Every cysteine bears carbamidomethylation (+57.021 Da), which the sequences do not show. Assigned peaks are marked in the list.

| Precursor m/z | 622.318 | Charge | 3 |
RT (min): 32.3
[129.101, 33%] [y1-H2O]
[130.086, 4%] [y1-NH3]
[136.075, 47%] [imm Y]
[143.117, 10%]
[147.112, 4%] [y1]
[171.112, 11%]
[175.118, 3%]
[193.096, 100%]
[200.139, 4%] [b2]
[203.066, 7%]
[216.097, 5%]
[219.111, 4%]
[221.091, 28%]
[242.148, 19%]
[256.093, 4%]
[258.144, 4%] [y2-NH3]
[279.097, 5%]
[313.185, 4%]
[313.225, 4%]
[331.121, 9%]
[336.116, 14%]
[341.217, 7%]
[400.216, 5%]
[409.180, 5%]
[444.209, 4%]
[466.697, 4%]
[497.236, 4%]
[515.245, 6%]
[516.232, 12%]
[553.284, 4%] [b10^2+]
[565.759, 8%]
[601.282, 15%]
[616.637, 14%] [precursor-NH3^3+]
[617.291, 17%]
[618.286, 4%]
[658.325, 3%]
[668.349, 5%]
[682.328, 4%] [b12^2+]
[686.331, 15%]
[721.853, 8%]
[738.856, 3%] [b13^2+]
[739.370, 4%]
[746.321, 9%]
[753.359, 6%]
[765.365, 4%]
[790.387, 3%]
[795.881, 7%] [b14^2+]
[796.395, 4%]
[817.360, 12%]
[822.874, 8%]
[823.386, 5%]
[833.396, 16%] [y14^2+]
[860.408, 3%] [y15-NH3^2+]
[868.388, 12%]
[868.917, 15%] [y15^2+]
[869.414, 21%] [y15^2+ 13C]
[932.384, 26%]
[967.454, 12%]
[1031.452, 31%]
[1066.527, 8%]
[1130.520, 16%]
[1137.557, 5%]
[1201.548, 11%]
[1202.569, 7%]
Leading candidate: KASDEYAALREELNQK, 0.90
Mods: none | Calculated monoisotopic mass: 1863.9327 Da | Intensity explained: 26% | Cleavages seen: 7 of 15 | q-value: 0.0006 | Residues the ladder does not order: S3-R10

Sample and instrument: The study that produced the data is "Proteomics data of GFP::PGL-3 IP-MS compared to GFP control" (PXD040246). This one is from Caenorhabditis elegans. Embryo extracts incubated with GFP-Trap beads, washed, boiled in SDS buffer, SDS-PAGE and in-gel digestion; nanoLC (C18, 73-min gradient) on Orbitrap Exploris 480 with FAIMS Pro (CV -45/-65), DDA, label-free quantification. The sample: material: embryos; treatment: heat stress (26 °C); extract: GFP-Trap immunoprecipitation. Protease for the digest: trypsin. MS instrument: Orbitrap Exploris 480 | fragmentation: HCD.